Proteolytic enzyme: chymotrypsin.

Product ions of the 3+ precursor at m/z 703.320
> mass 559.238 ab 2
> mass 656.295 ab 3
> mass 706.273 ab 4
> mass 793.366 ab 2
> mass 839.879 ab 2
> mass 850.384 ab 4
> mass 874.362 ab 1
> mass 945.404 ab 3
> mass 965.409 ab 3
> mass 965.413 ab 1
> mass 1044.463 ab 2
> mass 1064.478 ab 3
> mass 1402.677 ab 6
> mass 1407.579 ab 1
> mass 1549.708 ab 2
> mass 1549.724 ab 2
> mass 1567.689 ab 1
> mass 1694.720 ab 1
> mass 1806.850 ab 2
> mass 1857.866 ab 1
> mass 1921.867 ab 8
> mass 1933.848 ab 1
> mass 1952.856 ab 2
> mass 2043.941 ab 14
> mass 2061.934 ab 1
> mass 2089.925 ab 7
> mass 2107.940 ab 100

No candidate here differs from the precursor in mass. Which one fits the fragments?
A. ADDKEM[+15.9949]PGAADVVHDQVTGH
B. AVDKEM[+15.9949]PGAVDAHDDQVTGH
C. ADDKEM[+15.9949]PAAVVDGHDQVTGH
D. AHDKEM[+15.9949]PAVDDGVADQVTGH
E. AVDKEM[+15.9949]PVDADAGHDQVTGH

Chosen: C (ADDKEM[+15.9949]PAAVVDGHDQVTGH). Matched b and y ion counts: 11 for A, 4 for B, 17 for C, 3 for D and 6 for E.

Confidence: 99%
Matched peaks:
559.238,b5
656.295,y6
706.273,b6
793.366,y7
839.879,y16^2+
850.384,y8
874.362,b8
945.404,b9
965.409,y9
1044.463,b10
1064.478,y10
1402.677,y14
1549.708,y15
1567.689,b15
1806.850,y17
1857.866,y18-CH4SO
1921.867,y18
1952.856,b19
2107.940,precursor